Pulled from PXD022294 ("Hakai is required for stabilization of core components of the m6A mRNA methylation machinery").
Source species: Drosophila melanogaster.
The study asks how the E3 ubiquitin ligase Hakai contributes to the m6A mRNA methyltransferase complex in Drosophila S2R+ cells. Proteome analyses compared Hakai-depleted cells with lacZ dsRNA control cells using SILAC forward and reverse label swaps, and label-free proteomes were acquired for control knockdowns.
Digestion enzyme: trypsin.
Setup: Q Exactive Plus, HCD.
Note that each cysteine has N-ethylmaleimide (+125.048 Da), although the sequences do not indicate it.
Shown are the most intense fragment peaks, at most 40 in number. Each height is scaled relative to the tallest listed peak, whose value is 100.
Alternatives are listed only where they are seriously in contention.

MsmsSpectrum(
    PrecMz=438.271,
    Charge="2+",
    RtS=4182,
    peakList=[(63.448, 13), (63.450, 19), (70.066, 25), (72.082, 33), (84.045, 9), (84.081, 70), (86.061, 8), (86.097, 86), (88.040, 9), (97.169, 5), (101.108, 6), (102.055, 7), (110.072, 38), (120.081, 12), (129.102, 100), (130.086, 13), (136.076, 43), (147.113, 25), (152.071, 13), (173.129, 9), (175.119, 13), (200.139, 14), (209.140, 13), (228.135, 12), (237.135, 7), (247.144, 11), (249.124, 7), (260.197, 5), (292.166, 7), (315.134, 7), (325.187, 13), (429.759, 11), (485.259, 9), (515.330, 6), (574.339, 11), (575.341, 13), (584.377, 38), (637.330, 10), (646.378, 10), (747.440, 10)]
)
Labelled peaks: 147.11 -> y1 +K, 260.20 -> y2 +L, 584.38 -> y5 +PNL, 747.44 -> y6 +Y, 292.17 -> b2 +KY, 129.10 -> y1-H2O, 130.09 -> y1-NH3, 101.11 -> a1, 429.76 -> parent-NH3++, 325.19 -> internal-PNL, 70.07 -> immonium P, 84.08 -> immonium K-NH3, 86.10 -> immonium L/I, 136.08 -> immonium Y
Sequences that fit:
1. KYPNLLK, probability 95%
Mods: none
Chemical formula: C42H70N10O10
Calculated mass: 874.5276 Da
Cleavages seen: 4 of 6
Protein: Precocious dissociation of sisters 5, isoform A (pds5, A1Z8S6)
Organism: Drosophila melanogaster
Stretches of unproven order: P3-L5